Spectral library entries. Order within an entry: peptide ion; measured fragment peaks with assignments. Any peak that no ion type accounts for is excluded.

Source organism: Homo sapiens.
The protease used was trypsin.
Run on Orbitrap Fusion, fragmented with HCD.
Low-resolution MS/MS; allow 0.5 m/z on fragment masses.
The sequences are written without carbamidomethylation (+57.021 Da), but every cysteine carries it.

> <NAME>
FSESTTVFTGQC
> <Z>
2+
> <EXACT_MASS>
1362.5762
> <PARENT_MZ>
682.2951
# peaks
179.05; 10000 = y1 | 217.13; 1409 = b2-H2O | 235.10; 1069 = b2 | 289.15; 1786 = y2-H2O | 290.09; 3862 = y2-NH3
307.06; 1776 = y2 | 346.11; 1881 = b3-H2O or y3-H2O | 364.17; 3550 = y3 or b3 | 434.14; 2598 = b4-NH3 | 447.24; 1033 = y4-H2O
448.12; 1172 = y4-NH3 | 465.16; 3430 = y4 | 534.33; 980 = b5-H2O | 594.26; 1580 = y5-H2O | 612.28; 5317 = y5
613.24; 1107 = y5+i | 635.31; 1064 = b6-H2O | 734.29; 1102 = b7-H2O
Reliability: confident